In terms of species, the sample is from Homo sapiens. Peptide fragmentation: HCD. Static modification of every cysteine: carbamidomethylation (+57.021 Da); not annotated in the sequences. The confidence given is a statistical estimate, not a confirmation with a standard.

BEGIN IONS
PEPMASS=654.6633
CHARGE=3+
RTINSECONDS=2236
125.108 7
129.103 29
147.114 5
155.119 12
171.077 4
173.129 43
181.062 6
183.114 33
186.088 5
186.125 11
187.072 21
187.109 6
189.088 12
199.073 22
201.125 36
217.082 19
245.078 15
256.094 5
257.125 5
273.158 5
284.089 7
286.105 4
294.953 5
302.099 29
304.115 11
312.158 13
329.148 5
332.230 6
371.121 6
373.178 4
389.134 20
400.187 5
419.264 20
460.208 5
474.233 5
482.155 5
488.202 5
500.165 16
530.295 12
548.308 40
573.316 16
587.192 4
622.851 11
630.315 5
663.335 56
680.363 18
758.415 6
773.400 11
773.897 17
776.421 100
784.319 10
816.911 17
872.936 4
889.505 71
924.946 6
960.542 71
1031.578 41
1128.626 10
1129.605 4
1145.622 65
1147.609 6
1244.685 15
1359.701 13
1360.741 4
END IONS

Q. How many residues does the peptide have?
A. Peptide length = 19 residues.

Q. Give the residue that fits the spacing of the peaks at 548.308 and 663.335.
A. The step is 115.027; aspartate (D) has residue mass 115.027 and matches it.

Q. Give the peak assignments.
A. 147.114 y1 +K | 332.230 y3 +GK | 419.264 y4 +S | 548.308 y5 +E | 663.335 y6 +D | 776.421 y7 +L | 889.505 y8 +I | 960.542 y9 +A | 1031.578 y10 +A | 1145.622 y11 +N | 573.316 y11²⁺ | 1244.685 y12 +V | 622.851 y12²⁺ | 680.363 y13²⁺ +D | 773.400 y15²⁺ +GE | 816.911 y16²⁺ +S | 924.946 y18²⁺ +SE | 201.125 b2 +LS | 129.103 y1-H2O | 530.295 y5-H2O | 758.415 y7-H2O | 183.114 b2-H2O | 312.158 b3-H2O | 173.129 a2 | 186.088 internal-NA | 186.125 internal-GK | 187.072 internal-GE | 189.088 internal-SE-CO | 199.073 internal-SE-H2O | 217.082 internal-SE | 245.078 internal-ED | 257.125 internal-NAA | 273.158 internal-SGK | 284.089 internal-GED-H2O | 286.105 internal-SES-H2O | 302.099 internal-GED | 304.115 internal-SES | 329.148 internal-DVN | 389.134 internal-SGED | 400.187 internal-DVNA | 773.897 y15²⁺ iso1

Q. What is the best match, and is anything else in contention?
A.
1) LSESGEDVNAAILDESGKK: very strong

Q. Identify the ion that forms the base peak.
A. At m/z 776.421: y7, corresponding to the last 7 residues (LDESGKK), charge 1+.